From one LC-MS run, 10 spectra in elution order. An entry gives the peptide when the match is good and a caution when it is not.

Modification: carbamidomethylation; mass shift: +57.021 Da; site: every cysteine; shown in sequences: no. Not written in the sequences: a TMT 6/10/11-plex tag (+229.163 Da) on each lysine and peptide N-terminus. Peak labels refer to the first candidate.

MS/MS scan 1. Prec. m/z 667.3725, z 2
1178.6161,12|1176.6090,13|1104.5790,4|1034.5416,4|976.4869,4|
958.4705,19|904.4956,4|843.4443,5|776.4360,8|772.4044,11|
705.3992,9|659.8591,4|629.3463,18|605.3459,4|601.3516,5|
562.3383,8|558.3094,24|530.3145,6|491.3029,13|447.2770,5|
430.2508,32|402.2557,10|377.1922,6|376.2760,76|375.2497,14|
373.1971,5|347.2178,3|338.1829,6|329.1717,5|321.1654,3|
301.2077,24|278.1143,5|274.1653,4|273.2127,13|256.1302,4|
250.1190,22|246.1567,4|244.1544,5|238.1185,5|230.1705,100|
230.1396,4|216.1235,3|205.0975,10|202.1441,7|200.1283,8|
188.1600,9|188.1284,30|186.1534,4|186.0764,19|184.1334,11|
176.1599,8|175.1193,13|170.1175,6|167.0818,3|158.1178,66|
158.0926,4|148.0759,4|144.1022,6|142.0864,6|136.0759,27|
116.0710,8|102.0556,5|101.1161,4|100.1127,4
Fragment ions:
y1 +K: 376.28
y2 +D: 491.30
y3 +A: 562.34
y4 +E(me): 705.40
y5 +A: 776.44
y6 +Q: 904.50
b1 +A: 301.21
b2 +E: 430.25
b3 +Q: 558.31
b4 +A: 629.35
b5 +E(me): 772.40
b6 +A: 843.44
b7 +D: 958.47
a1: 273.21
a2: 402.26
a3: 530.31
a4: 601.35
immonium E: 102.06
intact tag: 230.17
Proposed sequence: AEQAE(me)ADK [90%]
Explained intensity: 49%; Backbone bonds with an ion: 7 of 7; Order taken from the database: none

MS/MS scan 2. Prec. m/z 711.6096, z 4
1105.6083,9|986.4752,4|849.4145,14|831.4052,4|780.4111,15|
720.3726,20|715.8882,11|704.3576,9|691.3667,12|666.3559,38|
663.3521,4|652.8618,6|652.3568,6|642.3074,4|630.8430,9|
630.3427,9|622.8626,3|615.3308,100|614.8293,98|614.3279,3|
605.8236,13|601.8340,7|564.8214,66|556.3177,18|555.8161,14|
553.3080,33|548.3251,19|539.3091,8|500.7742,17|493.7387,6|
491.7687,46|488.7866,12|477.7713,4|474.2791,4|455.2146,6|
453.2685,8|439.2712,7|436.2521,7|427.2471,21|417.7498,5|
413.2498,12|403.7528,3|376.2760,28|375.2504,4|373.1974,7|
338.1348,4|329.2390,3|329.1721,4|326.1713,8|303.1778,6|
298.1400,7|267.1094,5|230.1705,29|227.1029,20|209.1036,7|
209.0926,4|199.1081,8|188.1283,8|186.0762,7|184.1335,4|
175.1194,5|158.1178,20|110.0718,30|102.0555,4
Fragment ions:
y1 +K: 376.28
y3 +GD: 548.33
y4 +D: 663.35
y5 +G: 720.37
y6 +E: 849.41
y7 +H: 986.48
y7++: 493.74
y10++ +PEA: 642.31
b3++ +KSC: 417.75
b4++ +A: 453.27
b5++ +A: 488.79
b6 +E: 1105.61
b6++: 553.31
b7++ +P: 601.83
b8++ +E: 666.36
b9++ +V: 715.89
b10++ +E: 780.41
y2-NH3: 474.28
y6-H2O: 831.41
internal-AEP: 298.14
internal-PEV: 326.17
internal-EPEV: 455.21
immonium E: 102.06
immonium H: 110.07
intact tag: 230.17
Proposed sequence: KSCAAEPEVEPEAHEGDGDK via the M+1 peak [99%]
Explained intensity: 35%; Backbone bonds with an ion: 14 of 19; Order taken from the database: K1-C3, P11-A13, G18-D19

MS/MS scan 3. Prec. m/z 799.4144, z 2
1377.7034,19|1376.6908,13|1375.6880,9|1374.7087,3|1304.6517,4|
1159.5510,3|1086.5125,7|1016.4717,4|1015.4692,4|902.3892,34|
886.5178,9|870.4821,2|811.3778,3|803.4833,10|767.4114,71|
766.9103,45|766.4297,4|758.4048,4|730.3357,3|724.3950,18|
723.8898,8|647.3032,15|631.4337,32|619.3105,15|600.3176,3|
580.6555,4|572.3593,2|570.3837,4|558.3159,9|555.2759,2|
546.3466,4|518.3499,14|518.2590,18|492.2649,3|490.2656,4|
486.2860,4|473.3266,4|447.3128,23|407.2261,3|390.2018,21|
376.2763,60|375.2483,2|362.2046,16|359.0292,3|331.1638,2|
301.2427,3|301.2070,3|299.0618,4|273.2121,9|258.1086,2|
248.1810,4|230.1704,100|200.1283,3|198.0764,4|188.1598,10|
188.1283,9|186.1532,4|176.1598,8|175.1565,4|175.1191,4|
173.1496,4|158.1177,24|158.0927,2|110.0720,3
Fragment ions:
y1 +K: 376.28
y2 +A: 447.31
y3 +A: 518.35
y4 +L: 631.43
y6 +GD: 803.48
b1 +C: 390.20
b2 +Q: 518.26
b3 +E: 647.30
y7-CH4SO: 886.52
b4-CH4SO: 730.34
b6-CH4SO: 902.39
b7-CH4SO: 1015.47
b8-CH4SO: 1086.51
a1: 362.20
a2: 490.27
a3: 619.31
parent-CH4SO++: 766.91
intact tag: 230.17
parent-CH4SO++ M+1: 767.41
b7-CH4SO M+1: 1016.47
Proposed sequence: CQEM(ox)GDLAAK via the M+1 peak [99%]
Explained intensity: 68%; Backbone bonds with an ion: 8 of 9; Order taken from the database: G5-D6

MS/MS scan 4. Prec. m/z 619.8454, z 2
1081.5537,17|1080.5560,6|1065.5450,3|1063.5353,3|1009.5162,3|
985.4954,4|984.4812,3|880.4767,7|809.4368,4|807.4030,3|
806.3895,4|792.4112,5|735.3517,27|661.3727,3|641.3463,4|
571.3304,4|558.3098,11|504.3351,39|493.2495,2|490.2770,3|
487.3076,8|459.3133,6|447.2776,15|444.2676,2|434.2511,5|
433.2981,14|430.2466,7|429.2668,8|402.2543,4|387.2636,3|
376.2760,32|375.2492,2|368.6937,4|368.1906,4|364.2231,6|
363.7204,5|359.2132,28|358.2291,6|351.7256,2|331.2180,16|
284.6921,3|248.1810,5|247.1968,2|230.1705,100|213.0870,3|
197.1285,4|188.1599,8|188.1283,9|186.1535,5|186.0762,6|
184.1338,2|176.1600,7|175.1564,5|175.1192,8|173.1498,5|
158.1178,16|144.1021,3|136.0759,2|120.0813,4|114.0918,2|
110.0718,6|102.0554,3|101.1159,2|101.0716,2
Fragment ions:
y1 +K: 376.28
y2 +G: 433.30
y3 +A: 504.34
y5 +W(kyn)D: 809.44
y6 +A: 880.48
b1 +E: 359.21
b2 +A: 430.25
b4 +W(kyn)D: 735.35
b5 +A: 806.39
y3-NH3: 487.31
y5-NH3: 792.41
a1: 331.22
a2: 402.25
immonium E: 102.06
intact tag: 230.17
Proposed sequence: EAW(kyn)DAGK [90%]
Explained intensity: 55%; Backbone bonds with an ion: 5 of 6; Order taken from the database: W3-D4

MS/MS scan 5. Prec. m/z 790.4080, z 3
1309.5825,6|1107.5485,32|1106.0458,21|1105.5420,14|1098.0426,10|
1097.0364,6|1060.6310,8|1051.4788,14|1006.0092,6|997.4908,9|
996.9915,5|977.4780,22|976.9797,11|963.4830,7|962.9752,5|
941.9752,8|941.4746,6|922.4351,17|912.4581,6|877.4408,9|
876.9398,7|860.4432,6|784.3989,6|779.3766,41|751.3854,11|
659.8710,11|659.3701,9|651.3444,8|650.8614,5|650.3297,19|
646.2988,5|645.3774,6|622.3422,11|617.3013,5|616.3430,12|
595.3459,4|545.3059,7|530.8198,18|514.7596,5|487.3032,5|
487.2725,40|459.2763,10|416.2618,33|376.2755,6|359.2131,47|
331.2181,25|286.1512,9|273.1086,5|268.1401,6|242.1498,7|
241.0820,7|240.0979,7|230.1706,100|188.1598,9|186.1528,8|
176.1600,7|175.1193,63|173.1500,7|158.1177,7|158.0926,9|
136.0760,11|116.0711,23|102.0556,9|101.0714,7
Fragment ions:
y1 +R: 175.12
y3 +LQ: 416.26
y4 +E: 545.31
y5 +A: 616.34
y6++ +K: 487.30
y9++ +ME(me)A: 659.87
y12++ +EE(me)E: 860.44
y13++ +Y: 941.98
y14++ +Q: 1006.01
b1 +E: 359.21
b2 +Q: 487.27
b3 +Y: 650.33
b4 +E: 779.38
b5 +E(me): 922.44
b6 +E: 1051.48
b10++: 877.44
b12++ +AE: 977.48
b14++ +LQ: 1098.04
y1-NH3: 158.09
y2-NH3: 286.15
y9-H2O++: 650.86
y14-H2O++: 996.99
y14-NH3++: 997.49
a1: 331.22
a2: 459.28
a3: 622.34
a4: 751.39
parent-H2O+++: 784.40
internal-LQ: 242.15
internal-EE(me): 273.11
immonium Q: 101.07
immonium E: 102.06
immonium Y: 136.08
intact tag: 230.17
Proposed sequence: EQYEE(me)EME(me)AKAELQR [85%]
Explained intensity: 69%; Backbone bonds with an ion: 11 of 14; Order taken from the database: M7-A9, L13-Q14

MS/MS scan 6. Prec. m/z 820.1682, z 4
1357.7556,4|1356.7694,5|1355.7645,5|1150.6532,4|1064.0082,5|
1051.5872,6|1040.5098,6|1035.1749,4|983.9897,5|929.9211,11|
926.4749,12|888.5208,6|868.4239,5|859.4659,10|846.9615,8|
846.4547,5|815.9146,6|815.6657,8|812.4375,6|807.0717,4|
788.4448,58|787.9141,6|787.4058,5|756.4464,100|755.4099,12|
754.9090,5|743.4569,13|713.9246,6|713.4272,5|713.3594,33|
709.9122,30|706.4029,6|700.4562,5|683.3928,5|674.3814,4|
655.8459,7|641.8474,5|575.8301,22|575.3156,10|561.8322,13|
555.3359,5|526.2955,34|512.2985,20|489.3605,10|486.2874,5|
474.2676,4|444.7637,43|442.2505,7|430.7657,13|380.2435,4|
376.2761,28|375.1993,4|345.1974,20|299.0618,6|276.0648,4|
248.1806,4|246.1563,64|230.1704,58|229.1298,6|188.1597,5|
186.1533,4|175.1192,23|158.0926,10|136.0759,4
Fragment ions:
y1 +R: 175.12
y2 +A: 246.16
y3 +E: 375.20
y4 +V: 474.27
y5 +T: 575.32
y6 +V: 674.38
y8 +AN: 859.47
y11++ +TTK: 709.91
y14++ +GTD: 846.45
y15++ +C: 926.47
y16++ +D: 983.99
y17++ +C: 1064.01
b1 +D: 345.20
b3++ +KG: 380.24
b4 +E: 888.52
b4++: 444.76
b5 +Y: 1051.59
b5++: 526.30
b6 +V: 1150.65
b6++: 575.83
b7++ +C: 655.85
b8++ +D: 713.36
b12++: 929.92
b17+++: 868.42
y1-NH3: 158.09
y2-NH3: 229.13
parent-NH3++++: 815.67
internal-CD: 276.06
immonium Y: 136.08
intact tag: 230.17
parent-NH3++++ M+1: 815.91
y14++ M+1: 846.96
Proposed sequence: DKGEYVCDCGTDTTKANVTVEAR via the M+1 peak [99%]
Explained intensity: 55%; Backbone bonds with an ion: 16 of 22; Order taken from the database: K2-G3, G10-D12, T13-K15, A16-N17

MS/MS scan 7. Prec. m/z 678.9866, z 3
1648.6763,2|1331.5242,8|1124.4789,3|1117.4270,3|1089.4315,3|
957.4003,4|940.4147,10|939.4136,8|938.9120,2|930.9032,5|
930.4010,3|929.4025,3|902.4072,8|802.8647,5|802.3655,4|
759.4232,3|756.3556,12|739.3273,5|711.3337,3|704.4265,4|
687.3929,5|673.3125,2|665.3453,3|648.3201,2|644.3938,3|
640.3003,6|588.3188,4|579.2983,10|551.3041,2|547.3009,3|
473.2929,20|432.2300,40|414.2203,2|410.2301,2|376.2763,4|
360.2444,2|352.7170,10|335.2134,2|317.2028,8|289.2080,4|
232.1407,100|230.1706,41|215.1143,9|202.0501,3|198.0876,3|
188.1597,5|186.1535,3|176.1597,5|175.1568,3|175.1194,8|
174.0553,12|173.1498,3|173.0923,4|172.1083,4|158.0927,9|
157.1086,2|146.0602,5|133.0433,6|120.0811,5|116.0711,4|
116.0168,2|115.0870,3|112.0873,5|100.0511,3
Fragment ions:
y1 +R: 175.12
y2 +G: 232.14
y4 +KD: 704.43
y4++: 352.72
y5++ +D: 410.23
y10++: 802.37
b1 +S: 317.20
b2 +D: 432.23
b3 +F: 579.30
b4 +C: 739.33
b5 +W(diox): 957.40
b6 +C: 1117.43
b8 +VD: 1331.52
b10++ +KD: 902.41
y1-H2O: 157.11
y1-NH3: 158.09
y2-NH3: 215.11
y4-NH3: 687.39
y8-NH3++: 640.30
b2-H2O: 414.22
a1: 289.21
a3: 551.30
a4: 711.33
a5: 929.40
a6: 1089.43
parent-NH3+++: 673.31
internal-DK: 473.29
internal-DKD: 588.32
immonium R-NH3: 112.09
immonium F: 120.08
immonium C(cam): 133.04
intact tag: 230.17
y10++ M+1: 802.86
a5 M+1: 930.40
Proposed sequence: SDFCW(diox)CVDKDGR [90%]
Explained intensity: 74%; Backbone bonds with an ion: 10 of 11; Order taken from the database: K9-D10

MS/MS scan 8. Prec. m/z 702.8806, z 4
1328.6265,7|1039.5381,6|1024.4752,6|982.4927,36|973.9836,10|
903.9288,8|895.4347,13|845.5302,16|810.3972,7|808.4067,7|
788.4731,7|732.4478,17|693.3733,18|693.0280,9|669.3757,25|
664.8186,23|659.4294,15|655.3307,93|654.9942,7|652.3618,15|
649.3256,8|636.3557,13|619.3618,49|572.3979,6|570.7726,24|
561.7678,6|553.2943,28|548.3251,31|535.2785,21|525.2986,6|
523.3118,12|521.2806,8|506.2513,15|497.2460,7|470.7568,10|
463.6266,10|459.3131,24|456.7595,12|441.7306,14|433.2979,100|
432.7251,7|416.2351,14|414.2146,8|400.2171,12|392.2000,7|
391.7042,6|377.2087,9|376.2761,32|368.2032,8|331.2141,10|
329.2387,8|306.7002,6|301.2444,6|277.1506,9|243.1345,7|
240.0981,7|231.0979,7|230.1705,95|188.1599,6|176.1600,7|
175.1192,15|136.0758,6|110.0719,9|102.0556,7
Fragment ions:
y1 +K: 376.28
y2 +G: 433.30
y3 +D: 548.33
y4 +A: 619.36
y5 +I: 732.45
y6 +I: 845.53
b5++: 414.21
b6++ +L: 470.76
b7++ +E: 535.28
b10 +SGD: 1328.63
b10++: 664.82
b13++ +KYD: 982.49
b13+++: 655.33
b14+++ +I: 693.03
b5-NH3: 810.40
b13-NH3++: 973.98
internal-LE: 243.13
internal-DKY: 636.36
internal-GDKY: 693.37
immonium E: 102.06
immonium Y: 136.08
intact tag: 230.17
Proposed sequence: RDD(-h2o)QTLESGDKYDIIADGK [40%] or RD(-h2o)DQTLESGDKYDIIADGK [40%] or RDDQT(-h2o)LESGDKYDIIADGK [5%]
Same sequence; the site is what is uncertain.

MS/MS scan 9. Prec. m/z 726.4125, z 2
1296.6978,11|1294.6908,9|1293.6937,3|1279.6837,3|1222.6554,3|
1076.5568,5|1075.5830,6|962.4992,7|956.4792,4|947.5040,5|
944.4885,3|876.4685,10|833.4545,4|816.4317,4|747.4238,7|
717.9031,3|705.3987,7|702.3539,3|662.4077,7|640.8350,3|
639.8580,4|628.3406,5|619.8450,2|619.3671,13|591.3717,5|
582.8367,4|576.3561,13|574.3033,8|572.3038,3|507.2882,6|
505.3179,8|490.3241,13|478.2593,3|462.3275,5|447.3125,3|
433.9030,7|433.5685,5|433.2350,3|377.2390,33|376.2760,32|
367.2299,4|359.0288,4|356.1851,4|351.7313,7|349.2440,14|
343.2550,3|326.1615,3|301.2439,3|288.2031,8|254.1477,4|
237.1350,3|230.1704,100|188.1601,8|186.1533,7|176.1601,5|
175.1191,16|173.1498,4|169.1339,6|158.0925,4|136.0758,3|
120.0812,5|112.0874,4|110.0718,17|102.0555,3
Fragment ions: none
Proposed sequence: not identified

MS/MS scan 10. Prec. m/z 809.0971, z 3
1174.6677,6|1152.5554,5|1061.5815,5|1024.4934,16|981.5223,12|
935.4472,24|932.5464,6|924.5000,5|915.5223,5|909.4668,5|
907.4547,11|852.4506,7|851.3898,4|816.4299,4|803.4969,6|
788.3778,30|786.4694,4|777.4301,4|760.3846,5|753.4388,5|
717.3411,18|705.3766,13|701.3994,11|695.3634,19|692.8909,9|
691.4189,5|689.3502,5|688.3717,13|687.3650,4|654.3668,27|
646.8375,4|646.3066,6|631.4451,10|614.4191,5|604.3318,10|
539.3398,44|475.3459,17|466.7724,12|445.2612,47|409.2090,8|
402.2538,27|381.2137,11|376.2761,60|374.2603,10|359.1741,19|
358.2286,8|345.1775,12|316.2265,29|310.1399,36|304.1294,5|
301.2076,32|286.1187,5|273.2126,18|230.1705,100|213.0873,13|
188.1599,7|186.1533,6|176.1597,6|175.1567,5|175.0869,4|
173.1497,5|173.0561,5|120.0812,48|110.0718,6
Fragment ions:
y1 +K: 376.28
y2 +V: 475.35
y3 +R: 631.45
y3++: 316.23
y5 +GD: 803.50
y6 +E: 932.55
y6++: 466.77
y7 +E: 1061.58
y8 +L: 1174.67
y10++ +QV: 701.40
b1 +A: 301.21
b2 +T: 402.25
b3 +W(ox): 604.33
b4 +T: 705.38
b5 +F: 852.45
b6 +G: 909.47
b7 +D: 1024.49
b8 +Q: 1152.56
y3-NH3: 614.42
y5-NH3: 786.47
y10-NH3++: 692.89
b4-H2O: 687.37
a1: 273.21
a2: 374.26
internal-GD: 173.06
internal-TW(ox)-H2O: 286.12
internal-TW(ox): 304.13
immonium F: 120.08
intact tag: 230.17
Proposed sequence: ATW(ox)TFGDQVLEEGDRVK [75%]

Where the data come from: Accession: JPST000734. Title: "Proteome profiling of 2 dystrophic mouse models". Organism(s): Mus musculus. Experimental condition: strain: C57BL/6 background; material: tibialis anterior muscle; health: mixed: healthy and Duchenne muscular dystrophy models; time: 16 weeks of age; multiplexed genotypes: wild type, mdx, mdx52 (3 mice each); fraction: IEF fraction 38. Protein digestion was performed with trypsin. Instrument and fragmentation method: Q Exactive, HCD.